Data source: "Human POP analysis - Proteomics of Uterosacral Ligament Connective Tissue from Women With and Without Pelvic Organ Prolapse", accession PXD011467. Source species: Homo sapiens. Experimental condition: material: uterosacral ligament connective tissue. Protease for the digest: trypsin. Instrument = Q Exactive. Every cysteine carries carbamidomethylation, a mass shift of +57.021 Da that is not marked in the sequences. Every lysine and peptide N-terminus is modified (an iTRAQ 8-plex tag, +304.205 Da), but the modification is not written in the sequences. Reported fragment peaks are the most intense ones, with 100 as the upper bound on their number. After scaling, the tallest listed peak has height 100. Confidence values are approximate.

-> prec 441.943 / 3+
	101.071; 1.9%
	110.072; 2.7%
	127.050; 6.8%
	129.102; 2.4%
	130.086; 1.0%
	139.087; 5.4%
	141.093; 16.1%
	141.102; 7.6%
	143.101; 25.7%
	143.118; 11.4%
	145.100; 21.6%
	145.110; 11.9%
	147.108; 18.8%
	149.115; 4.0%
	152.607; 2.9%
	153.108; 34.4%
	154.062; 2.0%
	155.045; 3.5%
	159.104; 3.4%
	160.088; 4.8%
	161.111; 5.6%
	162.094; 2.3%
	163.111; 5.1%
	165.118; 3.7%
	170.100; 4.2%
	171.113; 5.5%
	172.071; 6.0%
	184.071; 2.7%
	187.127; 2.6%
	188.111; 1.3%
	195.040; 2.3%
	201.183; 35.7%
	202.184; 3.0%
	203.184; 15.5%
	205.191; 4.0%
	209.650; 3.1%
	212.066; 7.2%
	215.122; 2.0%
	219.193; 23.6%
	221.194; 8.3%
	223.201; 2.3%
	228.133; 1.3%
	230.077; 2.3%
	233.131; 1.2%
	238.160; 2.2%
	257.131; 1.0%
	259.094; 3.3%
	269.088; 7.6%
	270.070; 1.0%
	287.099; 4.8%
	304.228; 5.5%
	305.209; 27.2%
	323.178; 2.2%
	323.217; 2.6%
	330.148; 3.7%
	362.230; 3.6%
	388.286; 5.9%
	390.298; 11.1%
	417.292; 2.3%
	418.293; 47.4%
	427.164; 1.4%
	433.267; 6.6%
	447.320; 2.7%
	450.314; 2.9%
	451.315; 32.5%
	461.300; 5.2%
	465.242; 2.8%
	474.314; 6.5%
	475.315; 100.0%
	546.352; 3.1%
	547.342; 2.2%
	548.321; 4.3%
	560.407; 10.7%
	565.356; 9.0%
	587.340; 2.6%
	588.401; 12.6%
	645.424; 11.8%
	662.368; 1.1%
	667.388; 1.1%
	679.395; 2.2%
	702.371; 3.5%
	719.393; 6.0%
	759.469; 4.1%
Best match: LGLGNNK
Confidence: near certain, 99%
Mods: only the fixed ones; Chemical formula: C44[13C]14H102N16[15N]2O16; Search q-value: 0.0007; Species: Homo sapiens
Fragment matches:
475.32 b2
418.29 b1
451.32 y1
305.21 cleaved tag
588.40 b3
645.42 b4
390.30 a1
560.41 a3
565.36 y2
719.39 y4-NH3
548.32 y2-NH3
759.47 b5
447.32 a2
679.40 y3
228.13 int GLG
662.37 y3-NH3